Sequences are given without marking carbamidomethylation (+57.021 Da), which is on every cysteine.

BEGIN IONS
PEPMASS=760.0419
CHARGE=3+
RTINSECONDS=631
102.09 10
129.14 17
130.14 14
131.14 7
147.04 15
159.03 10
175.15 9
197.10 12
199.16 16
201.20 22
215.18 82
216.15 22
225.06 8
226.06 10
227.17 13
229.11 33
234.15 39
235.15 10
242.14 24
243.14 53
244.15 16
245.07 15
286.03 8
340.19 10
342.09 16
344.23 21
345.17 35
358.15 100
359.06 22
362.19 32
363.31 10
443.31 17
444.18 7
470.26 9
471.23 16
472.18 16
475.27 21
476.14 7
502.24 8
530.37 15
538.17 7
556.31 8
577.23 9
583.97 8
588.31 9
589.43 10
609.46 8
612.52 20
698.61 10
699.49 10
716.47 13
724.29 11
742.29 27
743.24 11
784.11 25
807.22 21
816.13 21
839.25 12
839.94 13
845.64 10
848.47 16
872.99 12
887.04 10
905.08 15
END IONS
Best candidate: LEDLLQDSM(ox)DEKEQLIQSK
How sure: high
Close rivals: none close
Modifications: oxidation on M9
Chemical formula: C95H160N24O38S
Calculated monoisotopic mass: 2277.1046 Da
Mass error: -0.3 ppm
Bond coverage: 11 of 18
Order not shown by the fragments: L1-E2, L5-Q6, D7-M9, D10-E13
Ion assignments: 129.14 is y_1-H2O, 147.04 is y_1, 215.18 is a_2, 234.15 is y_2, 243.14 is b_2, 344.23 is y_3-H2O, 345.17 is y_3-NH3, 358.15 is b_3, 359.06 is b_3+i, 362.19 is y_3, 363.31 is y_3+i, 471.23 is b_4, 475.27 is y_4, 476.14 is y_4+i, 556.31 is a_5, 588.31 is y_5, 609.46 is y_10(2+), 716.47 is y_6, 784.11 is y_13(2+)

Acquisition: Cell lysates digested, fractionated, analysed by LC-MS/MS on an Orbitrap Fusion Lumos. Enzyme: trypsin. Spectra were acquired on Orbitrap Fusion Lumos. Fragments were measured at unit resolution, so match them within 0.5 m/z.